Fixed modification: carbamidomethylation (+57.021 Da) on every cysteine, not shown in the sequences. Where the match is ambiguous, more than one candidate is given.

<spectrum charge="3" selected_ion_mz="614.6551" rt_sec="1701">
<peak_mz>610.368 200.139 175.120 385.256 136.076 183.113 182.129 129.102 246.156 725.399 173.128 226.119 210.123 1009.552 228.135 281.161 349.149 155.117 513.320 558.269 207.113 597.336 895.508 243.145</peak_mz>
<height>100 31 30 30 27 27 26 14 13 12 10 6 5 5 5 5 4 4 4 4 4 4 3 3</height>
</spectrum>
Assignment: QVAYNKENGIDPQPLR [very high]
PTMs: none | Monoisotopic mass: 1840.9432 Da | Backbone bonds with an ion: 8 of 15 | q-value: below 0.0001 | Measured neutral mass: 1840.943 Da | Residues the ladder does not order: Q1-V2, A3-E7, G9-I10, P14-L15
Annotation: 175.12 -> y1; 385.26 -> y3; 513.32 -> y4; 610.37 -> y5; 725.40 -> y6; 895.51 -> y8; 1009.55 -> y9; 228.14 -> b2; 210.12 -> b2-H2O; 281.16 -> b3-H2O; 558.27 -> b5-H2O; 200.14 -> a2; 226.12 -> internal PQ; 243.15 -> internal NK; 136.08 -> Imm-Y

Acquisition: Source organism: Microbacterium sp. Recorded for this sample: strain: HG3. The peptides result from digestion with trypsin. Note that the instrument was Q Exactive HF.